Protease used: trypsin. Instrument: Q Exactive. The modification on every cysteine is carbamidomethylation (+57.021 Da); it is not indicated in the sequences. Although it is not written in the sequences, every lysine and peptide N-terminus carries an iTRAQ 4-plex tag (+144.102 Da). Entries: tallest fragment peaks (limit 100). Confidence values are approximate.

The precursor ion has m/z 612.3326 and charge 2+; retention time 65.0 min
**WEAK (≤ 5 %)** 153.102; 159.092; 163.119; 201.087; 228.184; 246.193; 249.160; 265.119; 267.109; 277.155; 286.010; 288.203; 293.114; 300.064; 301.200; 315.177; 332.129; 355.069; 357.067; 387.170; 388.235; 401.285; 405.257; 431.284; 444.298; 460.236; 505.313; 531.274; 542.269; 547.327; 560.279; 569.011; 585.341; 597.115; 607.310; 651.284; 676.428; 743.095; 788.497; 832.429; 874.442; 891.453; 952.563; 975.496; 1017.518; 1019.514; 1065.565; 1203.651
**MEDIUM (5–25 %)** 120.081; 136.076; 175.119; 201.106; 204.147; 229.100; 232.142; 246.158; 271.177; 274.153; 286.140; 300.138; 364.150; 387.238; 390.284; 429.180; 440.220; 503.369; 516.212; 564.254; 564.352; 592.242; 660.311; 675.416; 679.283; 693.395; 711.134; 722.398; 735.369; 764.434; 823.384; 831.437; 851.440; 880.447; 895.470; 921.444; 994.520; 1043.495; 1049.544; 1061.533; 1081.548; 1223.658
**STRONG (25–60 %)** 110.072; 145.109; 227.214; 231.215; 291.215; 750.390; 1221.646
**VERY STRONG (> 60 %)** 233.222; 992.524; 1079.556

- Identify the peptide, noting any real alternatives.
  SPMAEYILR (confidence 0.99)

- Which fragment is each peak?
  992.52 y8
145.11 intact tag
175.12 y1
764.43 y6
564.35 y4
895.47 y7
204.15 a1
1223.66 precursor
232.14 b1
136.08 immonium Y
429.18 internal-PMAE
660.31 b5
592.24 internal-PMAEY
300.14 internal-PMA
364.15 internal-AEY
823.38 b6
271.18 y2-NH3
1049.54 b8
693.40 y5
460.24 b3
301.20 a2
975.50 y8-NH3
288.20 y2
332.13 internal-MAE
531.27 b4
547.33 y4-NH3
401.29 y3

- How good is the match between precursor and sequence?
  m/z calculated: 612.3324. Resulting error: +0.4 ppm.